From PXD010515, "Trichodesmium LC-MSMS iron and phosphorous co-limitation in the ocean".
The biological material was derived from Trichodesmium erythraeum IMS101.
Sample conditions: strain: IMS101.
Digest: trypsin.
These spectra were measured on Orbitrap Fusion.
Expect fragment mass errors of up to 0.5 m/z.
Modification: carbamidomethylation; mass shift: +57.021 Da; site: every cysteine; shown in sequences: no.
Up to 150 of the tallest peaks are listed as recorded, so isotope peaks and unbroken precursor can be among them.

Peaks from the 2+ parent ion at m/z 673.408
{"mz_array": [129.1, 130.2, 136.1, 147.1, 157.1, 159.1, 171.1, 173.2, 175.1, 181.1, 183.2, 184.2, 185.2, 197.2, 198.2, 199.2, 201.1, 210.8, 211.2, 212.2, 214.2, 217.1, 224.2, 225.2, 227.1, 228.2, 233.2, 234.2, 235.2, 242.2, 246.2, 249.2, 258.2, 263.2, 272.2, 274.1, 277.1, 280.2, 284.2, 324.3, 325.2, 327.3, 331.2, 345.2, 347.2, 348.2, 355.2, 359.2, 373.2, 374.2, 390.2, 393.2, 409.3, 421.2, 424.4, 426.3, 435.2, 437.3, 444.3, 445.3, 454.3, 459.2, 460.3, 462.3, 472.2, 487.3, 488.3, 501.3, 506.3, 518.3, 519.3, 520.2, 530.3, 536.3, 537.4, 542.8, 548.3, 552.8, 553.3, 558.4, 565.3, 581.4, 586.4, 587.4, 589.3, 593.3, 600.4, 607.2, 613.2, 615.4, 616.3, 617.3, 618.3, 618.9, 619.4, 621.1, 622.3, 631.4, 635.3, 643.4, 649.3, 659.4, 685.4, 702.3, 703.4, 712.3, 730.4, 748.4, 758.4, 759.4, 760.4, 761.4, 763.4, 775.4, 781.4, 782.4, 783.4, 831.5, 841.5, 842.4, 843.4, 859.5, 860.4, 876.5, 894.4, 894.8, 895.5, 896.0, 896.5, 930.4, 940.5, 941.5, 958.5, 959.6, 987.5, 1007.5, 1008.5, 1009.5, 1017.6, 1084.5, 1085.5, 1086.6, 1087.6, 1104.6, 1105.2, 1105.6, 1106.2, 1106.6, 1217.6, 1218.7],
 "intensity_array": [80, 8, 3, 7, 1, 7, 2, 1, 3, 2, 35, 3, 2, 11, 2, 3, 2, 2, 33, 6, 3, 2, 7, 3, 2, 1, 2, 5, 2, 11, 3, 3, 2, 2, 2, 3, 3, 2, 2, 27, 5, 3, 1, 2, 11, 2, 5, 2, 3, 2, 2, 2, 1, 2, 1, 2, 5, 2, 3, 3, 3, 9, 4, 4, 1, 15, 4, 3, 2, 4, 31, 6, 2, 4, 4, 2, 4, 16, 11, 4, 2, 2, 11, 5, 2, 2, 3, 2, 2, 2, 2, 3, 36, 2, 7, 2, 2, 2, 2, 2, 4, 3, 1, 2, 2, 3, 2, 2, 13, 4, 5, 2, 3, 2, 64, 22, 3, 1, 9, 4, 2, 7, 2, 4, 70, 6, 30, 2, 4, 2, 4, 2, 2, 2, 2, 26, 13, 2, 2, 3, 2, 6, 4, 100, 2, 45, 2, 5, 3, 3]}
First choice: KIPLLYVGDTVK, probability 99%
Molecular formula: C64H108N14O17
Explained intensity: 51%
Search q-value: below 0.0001
From protein: Large ribosomal subunit protein bL19 (rplS, Q119S3)
Species: Trichodesmium erythraeum
Observed mass: 1344.801 Da
Residues whose order the peaks leave open: none
Identified fragments: 1104.6 [y10], 129.1 [y1-H2O], 894.4 [y8], 781.4 [y7], 618.3 [y6], 519.3 [y5], 1007.5 [y9], 782.4 [y7 isotope], 552.8 [y10++], 1008.5 [y9 isotope], 347.2 [y3], 242.2 [b2], 224.2 [b2-H2O], 147.1 [y1], 520.2 [y5 isotope], 1086.6 [y10-H2O], 435.2 [b4-NH3], 462.3 [y4], 537.4 [a5], 876.5 [y8-H2O], 548.3 [b5-NH3], 246.2 [y2], 136.1 [imm(Y)], 214.2 [a2], 444.3 [y4-H2O], 763.4 [y7-H2O], 1217.6 [y11], 501.3 [y5-H2O], 1218.7 [y11 isotope]